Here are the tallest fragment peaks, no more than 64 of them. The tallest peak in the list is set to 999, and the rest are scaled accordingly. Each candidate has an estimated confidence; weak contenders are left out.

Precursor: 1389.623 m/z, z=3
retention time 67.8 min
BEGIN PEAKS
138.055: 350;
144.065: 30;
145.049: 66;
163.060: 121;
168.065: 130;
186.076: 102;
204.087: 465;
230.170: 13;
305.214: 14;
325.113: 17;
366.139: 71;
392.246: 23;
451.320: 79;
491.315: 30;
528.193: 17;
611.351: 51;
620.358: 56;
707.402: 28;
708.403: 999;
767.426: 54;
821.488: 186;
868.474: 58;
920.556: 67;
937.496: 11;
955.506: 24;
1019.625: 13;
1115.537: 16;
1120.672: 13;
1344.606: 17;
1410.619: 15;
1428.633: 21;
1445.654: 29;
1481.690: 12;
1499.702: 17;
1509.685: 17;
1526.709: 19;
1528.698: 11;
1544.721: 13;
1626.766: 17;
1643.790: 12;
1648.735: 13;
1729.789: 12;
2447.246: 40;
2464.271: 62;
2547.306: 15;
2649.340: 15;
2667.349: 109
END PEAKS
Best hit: [TMTpro]-SVEFTSC[Carbamidomethyl]N[Glycan:HexNAc2Hex8]DTVVIPC[Carbamidomethyl]K[TMTpro], good, 90%
Chemical formula: C158[13C]14H282N24[15N]4O84S2; Bonds covered: 14 of 15; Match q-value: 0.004; Organism: Rattus norvegicus
Peak identities:
m/z 708.403: y3
m/z 204.087: HexNAc
m/z 138.055: HexNAc fragment
m/z 821.488: y4
m/z 168.065: HexNAc-2H2O
m/z 2667.349: Y1
m/z 186.076: HexNAc-H2O
m/z 451.320: y1
m/z 366.139: HexHexNAc
m/z 920.556: y5
m/z 2464.271: Y0
m/z 868.474: b5
m/z 620.358: b3
m/z 767.426: b4
m/z 611.351: y2
m/z 144.065: HexNAc fragment
m/z 491.315: b2
m/z 1445.654: b10
m/z 955.506: b6
m/z 392.246: b1
m/z 1428.633: b10-NH3
m/z 1526.709: b11-H2O
m/z 1626.766: b12-NH3
m/z 528.193: Hex2HexNAc
m/z 1344.606: b9
m/z 1115.537: b7
m/z 305.214: intact tag
m/z 1019.625: y6
m/z 1544.721: b11
m/z 1120.672: y7
m/z 1643.790: b12
m/z 937.496: b6-H2O

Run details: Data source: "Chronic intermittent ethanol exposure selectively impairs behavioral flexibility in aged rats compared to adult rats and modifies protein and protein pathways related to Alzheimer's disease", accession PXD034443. The sample originates from Rattus norvegicus. The digesting enzyme was trypsin. For these measurements the instrument was Q Exactive HF.